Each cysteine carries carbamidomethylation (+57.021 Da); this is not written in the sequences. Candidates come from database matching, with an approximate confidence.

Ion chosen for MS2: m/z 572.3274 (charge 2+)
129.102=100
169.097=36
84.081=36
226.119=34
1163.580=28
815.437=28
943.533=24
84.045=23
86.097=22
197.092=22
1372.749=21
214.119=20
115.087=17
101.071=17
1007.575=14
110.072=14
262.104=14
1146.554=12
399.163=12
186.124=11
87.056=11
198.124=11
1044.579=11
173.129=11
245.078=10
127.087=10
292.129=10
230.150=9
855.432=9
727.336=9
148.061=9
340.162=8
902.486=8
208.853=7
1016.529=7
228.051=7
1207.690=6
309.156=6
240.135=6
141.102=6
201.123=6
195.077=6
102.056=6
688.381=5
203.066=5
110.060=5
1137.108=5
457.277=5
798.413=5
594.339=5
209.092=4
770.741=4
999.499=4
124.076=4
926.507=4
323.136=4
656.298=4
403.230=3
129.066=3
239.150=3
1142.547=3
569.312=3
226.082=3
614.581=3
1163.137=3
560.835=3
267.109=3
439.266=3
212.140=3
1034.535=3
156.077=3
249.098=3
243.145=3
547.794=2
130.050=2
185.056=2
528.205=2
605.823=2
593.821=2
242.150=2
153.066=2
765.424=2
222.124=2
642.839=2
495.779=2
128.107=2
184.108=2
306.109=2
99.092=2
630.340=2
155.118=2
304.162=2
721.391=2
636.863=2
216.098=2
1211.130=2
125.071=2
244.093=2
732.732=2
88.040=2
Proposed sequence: VTKQGNIVRE - 99%
Chemical formula: C48H86N16O16
Precursor error: -0.5 ppm
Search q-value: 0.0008
Measured neutral mass: 1142.640 Da
Residues whose order the peaks leave open: G5-I7
Peak assignments: {"84.045": "E-H2O immonium", "84.081": "K-NH3 immonium", "86.097": "L/I immonium", "87.056": "N immonium", "101.071": "Q immonium", "102.056": "E immonium", "130.050": "y1-H2O", "148.061": "y1", "173.129": "a2", "201.123": "b2", "304.162": "y2", "403.230": "y3", "439.266": "b4-H2O", "457.277": "b4", "798.413": "y7-NH3", "815.437": "y7", "926.507": "y8-NH3", "943.533": "y8", "1044.579": "y9"}

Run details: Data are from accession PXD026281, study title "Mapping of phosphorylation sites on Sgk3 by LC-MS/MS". The sample analysed here came from Homo sapiens. Recorded for this sample: strain: HEK 293T cells (expression host); material: purified recombinant Sgk3 protein; extract: GluC digest. Proteolysis: Glu-C. MS instrument: Q Exactive. Fragments with a clear isotope pattern were recalculated as singly charged ions.